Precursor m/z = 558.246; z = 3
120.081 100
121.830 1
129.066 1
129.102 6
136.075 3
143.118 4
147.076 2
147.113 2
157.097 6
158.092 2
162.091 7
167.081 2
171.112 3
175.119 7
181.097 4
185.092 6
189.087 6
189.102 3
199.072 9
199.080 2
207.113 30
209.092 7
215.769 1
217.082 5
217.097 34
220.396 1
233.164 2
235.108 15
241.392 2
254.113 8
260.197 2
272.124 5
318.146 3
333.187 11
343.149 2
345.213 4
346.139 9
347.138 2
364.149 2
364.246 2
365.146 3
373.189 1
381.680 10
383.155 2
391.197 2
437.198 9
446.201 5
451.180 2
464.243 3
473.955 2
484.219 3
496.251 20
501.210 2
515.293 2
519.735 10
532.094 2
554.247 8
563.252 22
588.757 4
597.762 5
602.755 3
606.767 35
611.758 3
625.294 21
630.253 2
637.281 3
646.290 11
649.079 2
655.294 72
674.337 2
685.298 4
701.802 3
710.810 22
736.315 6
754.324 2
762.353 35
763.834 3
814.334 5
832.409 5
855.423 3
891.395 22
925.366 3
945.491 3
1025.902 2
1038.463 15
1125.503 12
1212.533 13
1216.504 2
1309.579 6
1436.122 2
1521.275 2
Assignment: FSEPSSFEHEYGTR (99%)
PTMs: none | Molecular formula: C74H101N19O26 | Calculated mass: 1671.7165 Da | Bond coverage: 11 of 13 | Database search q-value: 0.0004 | Neutral mass: 1671.716 Da
Assignments:
  175.119 y1
  333.187 y3
  496.251 y4
  625.294 y5
  762.353 y6
  381.680 y6(2+)
  891.395 y7
  446.201 y7(2+)
  1038.463 y8
  519.735 y8(2+)
  1125.503 y9
  563.252 y9(2+)
  1212.533 y10
  606.767 y10(2+)
  1309.579 y11
  655.294 y11(2+)
  235.108 b2
  364.149 b3
  158.092 y1-17
  437.198 y7-18(2+)
  554.247 y9-18(2+)
  597.762 y10-18(2+)
  646.290 y11-18(2+)
  710.810 y12-18(2+)
  754.324 y13-18(2+)
  217.097 b2-18
  346.139 b3-18
  207.113 a2
  157.097 int. PS-28
  167.081 int. PS-18
  185.092 int. PS
  189.087 int. SE-28
  199.072 int. SE-18
  217.082 int. SE
  254.113 int. PSS-18
  272.124 int. PSS
  451.180 int. SSFE
  501.210 int. SFEH
  685.298 int. PSSFEH
  120.081 imm(F)
  136.075 imm(Y)

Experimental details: Digest: trypsin. Spectra from Orbitrap Fusion.